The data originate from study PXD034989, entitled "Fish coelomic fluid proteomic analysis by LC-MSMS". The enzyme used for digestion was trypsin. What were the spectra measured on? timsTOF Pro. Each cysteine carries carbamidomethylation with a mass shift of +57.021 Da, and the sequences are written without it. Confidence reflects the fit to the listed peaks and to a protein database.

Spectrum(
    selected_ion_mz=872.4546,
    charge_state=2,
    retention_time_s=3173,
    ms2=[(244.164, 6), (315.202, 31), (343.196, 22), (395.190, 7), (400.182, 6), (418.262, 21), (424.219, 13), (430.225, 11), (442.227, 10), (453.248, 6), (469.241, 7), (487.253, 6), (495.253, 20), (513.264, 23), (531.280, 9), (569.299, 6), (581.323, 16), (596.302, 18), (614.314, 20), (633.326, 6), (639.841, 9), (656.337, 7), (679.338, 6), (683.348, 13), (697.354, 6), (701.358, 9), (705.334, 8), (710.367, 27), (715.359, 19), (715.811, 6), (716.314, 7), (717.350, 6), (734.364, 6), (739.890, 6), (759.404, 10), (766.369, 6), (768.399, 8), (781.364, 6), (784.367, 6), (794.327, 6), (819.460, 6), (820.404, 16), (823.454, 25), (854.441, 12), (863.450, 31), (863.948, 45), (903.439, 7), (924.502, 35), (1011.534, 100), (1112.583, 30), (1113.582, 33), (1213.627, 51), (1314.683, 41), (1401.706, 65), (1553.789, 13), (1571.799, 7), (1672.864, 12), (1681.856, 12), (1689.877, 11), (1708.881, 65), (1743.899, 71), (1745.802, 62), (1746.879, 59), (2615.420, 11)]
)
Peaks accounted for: 418.262 y4 | 581.323 y5 +Y | 710.367 y6 +E | 823.454 y7 +L | 924.502 y8 +T | 1011.534 y9 +S | 1112.583 y10 +T | 1213.627 y11 +T | 1314.683 y12 +T | 1401.706 y13 +S | 701.358 y13++ | 1571.799 y15 +GL | 1672.864 y16 +T | 343.196 b4 | 430.225 b5 +S | 531.280 b6 +T | 820.404 b9 +TTS | 1553.789 y15-H2O | 513.264 b6-H2O | 614.314 b7-H2O | 715.359 b8-H2O | 903.439 b10-H2O | 315.202 a4 | 863.450 p-H2O++ | 863.948 p-NH3++ | 1743.899 p | 1113.582 y10 M+1
Candidate: ATGLSTTTSTLEYTAVK
Confidence: almost certain, 99%
Mods: none
Chemical formula: C75H126N18O29
Bonds covered: 12 of 16
Measured neutral mass: 1742.895 Da
Residues the ladder does not order: G3-L4, T14-K17